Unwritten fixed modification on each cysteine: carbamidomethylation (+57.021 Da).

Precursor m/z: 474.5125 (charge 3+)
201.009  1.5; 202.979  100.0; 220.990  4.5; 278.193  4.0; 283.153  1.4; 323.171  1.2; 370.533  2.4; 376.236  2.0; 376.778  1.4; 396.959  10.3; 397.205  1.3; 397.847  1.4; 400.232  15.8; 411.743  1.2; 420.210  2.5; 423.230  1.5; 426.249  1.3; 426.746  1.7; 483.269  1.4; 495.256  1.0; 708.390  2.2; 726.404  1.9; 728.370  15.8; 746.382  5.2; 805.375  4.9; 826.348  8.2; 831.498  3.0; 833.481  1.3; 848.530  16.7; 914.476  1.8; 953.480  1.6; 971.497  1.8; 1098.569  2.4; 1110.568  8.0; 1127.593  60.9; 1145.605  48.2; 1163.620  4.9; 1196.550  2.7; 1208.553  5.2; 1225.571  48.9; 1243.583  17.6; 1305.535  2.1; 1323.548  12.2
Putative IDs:
1. GRS[Phospho]HS[Phospho]RT[Phospho]PQR | 85%
Modified residues: phosphorylation on S3, phosphorylation on S5 and phosphorylation on T7
Elemental formula: C46H83N22O24P3
Explained intensity: 5%
Cleavages seen: 1 of 9
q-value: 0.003
Organism: Homo sapiens
Precursor neutral mass: 1420.516 Da
Order not fixed by the main ion series: G1-T7, P8-R10
Annotation: 283.153 b(3)-H3PO4 | 400.232 y(3) | 420.210 b(4)-H3PO4 | 483.269 y(4)-H3PO4

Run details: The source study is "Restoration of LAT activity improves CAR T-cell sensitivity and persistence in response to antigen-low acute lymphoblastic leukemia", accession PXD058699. Biological source: Homo sapiens. Proteins were cut into peptides with trypsin. The peptides were measured on Q Exactive HF-X. These are deconvoluted peaks, so an ion of higher charge, the precursor included, can appear at its 1+ m/z.